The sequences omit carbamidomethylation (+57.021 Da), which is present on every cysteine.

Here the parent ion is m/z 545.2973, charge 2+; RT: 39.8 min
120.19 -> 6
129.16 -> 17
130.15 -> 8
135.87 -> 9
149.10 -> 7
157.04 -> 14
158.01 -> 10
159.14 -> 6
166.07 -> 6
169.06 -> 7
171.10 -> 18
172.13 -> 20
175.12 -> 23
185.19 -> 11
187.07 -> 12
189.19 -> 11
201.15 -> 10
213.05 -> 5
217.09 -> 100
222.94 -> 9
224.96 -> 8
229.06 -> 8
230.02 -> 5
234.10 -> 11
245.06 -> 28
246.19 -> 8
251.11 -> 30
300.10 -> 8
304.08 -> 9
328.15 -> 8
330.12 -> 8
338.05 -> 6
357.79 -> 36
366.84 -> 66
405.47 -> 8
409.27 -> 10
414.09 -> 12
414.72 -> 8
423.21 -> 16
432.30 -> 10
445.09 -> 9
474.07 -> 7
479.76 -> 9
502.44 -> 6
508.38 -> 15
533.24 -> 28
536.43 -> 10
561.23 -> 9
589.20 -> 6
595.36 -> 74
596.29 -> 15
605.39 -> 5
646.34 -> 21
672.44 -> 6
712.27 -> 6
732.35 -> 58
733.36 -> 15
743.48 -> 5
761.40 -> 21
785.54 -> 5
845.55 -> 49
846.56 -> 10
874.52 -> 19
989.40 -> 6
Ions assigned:
175.12  y1
409.27  y3
508.38  y4
595.36  y5
732.35  y6
366.84  y6 2+
845.55  y7
423.21  y7 2+
479.76  y8 2+
245.06  b2
157.04  y1-H2O
304.08  y2-H2O
217.09  a2
330.12  a3
536.43  prec-H2O 2+
120.19  imm(F)
596.29  y5 M+1
733.36  y6 M+1
846.56  y7 M+1
ID: MILHSVSFR
Confidence in the match: 0.99
Mods: none | Calculated mass: 1088.5801 Da | Error: -0.0 ppm | Backbone bonds with an ion: 7 of 8

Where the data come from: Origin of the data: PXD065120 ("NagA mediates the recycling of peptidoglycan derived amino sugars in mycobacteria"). The sample is from Mycolicibacterium smegmatis. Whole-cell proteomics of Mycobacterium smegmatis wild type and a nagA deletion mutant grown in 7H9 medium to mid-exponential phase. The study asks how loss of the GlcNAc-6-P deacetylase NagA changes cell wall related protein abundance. Sample conditions: material: whole cells; medium: Middlebrook 7H9; time: mid-exponential phase (OD600 0.8); genotype: nagA deletion mutant. Digested with trypsin. The spectra were recorded on Orbitrap Fusion. Low-resolution MS/MS; allow 0.5 m/z on fragment masses.